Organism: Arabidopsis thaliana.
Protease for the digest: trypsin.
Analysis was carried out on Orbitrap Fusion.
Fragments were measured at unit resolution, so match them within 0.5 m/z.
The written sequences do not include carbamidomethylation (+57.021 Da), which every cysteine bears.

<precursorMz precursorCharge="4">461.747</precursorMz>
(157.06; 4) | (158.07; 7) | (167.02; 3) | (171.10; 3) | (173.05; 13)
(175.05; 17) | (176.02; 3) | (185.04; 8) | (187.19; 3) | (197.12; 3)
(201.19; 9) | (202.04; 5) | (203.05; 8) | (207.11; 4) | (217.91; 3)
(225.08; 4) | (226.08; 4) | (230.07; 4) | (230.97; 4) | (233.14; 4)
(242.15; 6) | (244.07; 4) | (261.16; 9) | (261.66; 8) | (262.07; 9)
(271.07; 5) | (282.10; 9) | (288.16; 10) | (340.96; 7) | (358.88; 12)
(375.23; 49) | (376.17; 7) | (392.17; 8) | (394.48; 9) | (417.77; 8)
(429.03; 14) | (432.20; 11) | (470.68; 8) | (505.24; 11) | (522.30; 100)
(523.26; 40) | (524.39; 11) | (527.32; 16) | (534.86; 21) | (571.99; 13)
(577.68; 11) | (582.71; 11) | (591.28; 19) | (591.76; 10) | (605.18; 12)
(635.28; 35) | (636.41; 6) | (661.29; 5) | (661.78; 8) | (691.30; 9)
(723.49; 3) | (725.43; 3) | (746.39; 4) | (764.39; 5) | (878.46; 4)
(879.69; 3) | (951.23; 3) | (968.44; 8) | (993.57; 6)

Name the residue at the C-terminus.
Arginine (R)

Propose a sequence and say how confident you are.
#1 LKGSHAEKDNELFSLR (0.99)

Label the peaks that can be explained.
157.06: y1-18
158.07: y1-17
175.05: y1
225.08: b2-17
242.15: b2
261.66: y4^2
282.10: b3-17
288.16: y2
375.23: y3
376.17: y3 M+1
505.24: b5-18 or y4-17
522.30: y4
534.86: y14^3
577.68: y15^3
605.18: b11^2
635.28: y5
636.41: y5 M+1
661.29: y11^2
723.49: b7
746.39: y6-18
764.39: y6
878.46: y7
993.57: y8

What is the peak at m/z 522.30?
It is y4 at m/z 522.30: the last 4 residues (FSLR), charge 1+.

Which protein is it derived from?
COP1-interactive protein 1 (CIP1, F4JZY1), residues 915 to 930; the same sequence is also encoded elsewhere (other genes: 4).

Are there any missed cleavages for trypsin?
Total missed: 2 (after K2 and K8).